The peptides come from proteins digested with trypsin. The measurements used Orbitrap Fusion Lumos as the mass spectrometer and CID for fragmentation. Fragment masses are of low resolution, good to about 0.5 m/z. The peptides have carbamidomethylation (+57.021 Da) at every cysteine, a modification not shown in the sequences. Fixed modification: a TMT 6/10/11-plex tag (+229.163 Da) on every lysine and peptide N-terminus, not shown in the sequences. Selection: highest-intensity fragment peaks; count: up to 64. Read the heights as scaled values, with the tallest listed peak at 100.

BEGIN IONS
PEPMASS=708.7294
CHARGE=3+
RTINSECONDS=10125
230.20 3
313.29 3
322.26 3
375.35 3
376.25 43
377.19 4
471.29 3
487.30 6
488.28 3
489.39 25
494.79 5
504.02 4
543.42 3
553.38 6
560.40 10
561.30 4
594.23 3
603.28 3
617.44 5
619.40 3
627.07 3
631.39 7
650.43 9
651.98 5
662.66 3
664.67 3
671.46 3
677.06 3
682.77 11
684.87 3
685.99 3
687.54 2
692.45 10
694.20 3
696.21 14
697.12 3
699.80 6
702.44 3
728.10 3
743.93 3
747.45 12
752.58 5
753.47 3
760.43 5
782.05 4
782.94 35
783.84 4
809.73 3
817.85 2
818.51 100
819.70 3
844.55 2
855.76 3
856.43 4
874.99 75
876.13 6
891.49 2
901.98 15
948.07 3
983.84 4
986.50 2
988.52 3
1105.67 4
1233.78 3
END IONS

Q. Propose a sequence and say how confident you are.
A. SAVYPTSAVQMEAALK
Estimated probability: 99%

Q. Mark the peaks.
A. 376.25 is y1, 377.19 is y1 isotope, 487.30 is b3, 489.39 is y2, 553.38 is b9 2+, 560.40 is y3, 561.30 is y3 isotope, 617.44 is b10 2+, 631.39 is y4, 650.43 is b4, 682.77 is b11 2+, 747.45 is b5, 760.43 is y5, 782.94 is b13 2+, 818.51 is b14 2+, 874.99 is b15 2+, 891.49 is y6, 988.52 is b8-H2O, 1105.67 is b9, 1233.78 is b10

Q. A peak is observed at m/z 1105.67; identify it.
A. The peak at m/z 1105.67 comes from b9, that is, the first 9 residues (SAVYPTSAV), charge 1+.

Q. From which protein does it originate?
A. Mitochondrial peptide methionine sulfoxide reductase (Msra, Q923M1), residues 157 to 172.

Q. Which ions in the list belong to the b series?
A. b3, b4, b5, b9, b10, b11, b13, b14 and b15.

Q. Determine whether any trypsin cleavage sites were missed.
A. No.